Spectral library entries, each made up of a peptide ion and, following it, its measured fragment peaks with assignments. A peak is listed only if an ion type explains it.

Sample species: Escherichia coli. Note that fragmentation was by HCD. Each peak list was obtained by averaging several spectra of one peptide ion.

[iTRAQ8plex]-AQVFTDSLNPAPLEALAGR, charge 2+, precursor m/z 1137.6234
101.072:7 (Q immonium)
158.094:7 (y1-NH3)
175.121:21 (y1)
183.150:9 (internal PL-CO)
211.146:11 (internal PL)
232.142:11 (y2)
303.179:10 (y3)
305.212:19 (whole tag)
340.191:12 (internal PLE)
348.255:10 (a1)
376.250:100 (b1)
411.227:12 (internal APLE)
476.315:16 (a2)
487.303:30 (y5)
504.311:88 (b2)
575.385:21 (a3)
603.380:44 (b3)
750.451:19 (b4)
809.460:8 (y8-NH3)
826.485:31 (y8)
966.529:23 (b6)
994.578:47 (y10)
1053.553:10 (b7)
1091.602:7 (y11-NH3)
1108.627:21 (y11)
1129.122:11 (precursor-NH3^2)
1166.637:7 (b8)
1221.700:8 (y12)
1280.692:20 (b9)
1308.743:47 (y13)
1423.760:12 (y14)
1448.758:7 (b11)
1524.819:17 (y15)
1525.821:18 (y15 iso1)
1671.890:33 (y16)
1770.955:16 (y17)
1771.955:19 (y17 iso1)
1899.014:13 (y18)
Match confidence: confident

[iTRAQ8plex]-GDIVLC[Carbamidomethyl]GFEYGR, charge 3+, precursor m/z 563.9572
102.056:6 (E immonium)
133.044:20 (C(cam) immonium)
136.077:19 (Y immonium)
158.093:8 (y1-NH3)
175.120:19 (y1)
177.103:8 (internal GF-CO)
205.098:7 (internal GF)
215.117:6 (y2-NH3)
218.061:8 (internal C[Carbamidomethyl]G)
232.141:7 (y2)
274.122:3 (internal LC[Carbamidomethyl])
277.120:4 (internal FE)
305.211:9 (whole tag)
334.141:4 (internal GFE)
362.233:8 (b1)
365.130:7 (internal C[Carbamidomethyl]GF)
378.178:6 (y3-NH3)
395.206:18 (y3)
477.261:100 (b2)
524.250:11 (y4)
562.351:8 (a3)
590.346:59 (b3)
661.420:5 (a4)
671.318:8 (y5)
689.415:37 (b4)
728.340:30 (y6)
802.496:6 (b5)
871.347:4 (y7-NH3)
888.372:27 (y7)
1001.456:14 (y8)
Match confidence: confident

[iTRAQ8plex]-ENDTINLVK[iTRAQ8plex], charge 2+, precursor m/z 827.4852
305.212:39 (whole tag)
434.256:58 (b1)
451.319:100 (y1)
548.298:16 (b2)
550.388:17 (y2)
663.326:55 (b3)
663.455:7 (y3)
746.367:14 (b4-H2O)
764.375:27 (b4)
777.510:14 (y4)
818.474:21 (precursor-H2O^2)
877.466:23 (b5)
878.458:11 (b5 iso1)
991.493:46 (b6)
1104.593:39 (b7)
1105.580:16 (b7 iso1)
1203.668:28 (b8)
1220.700:12 (y8)
Match confidence: confident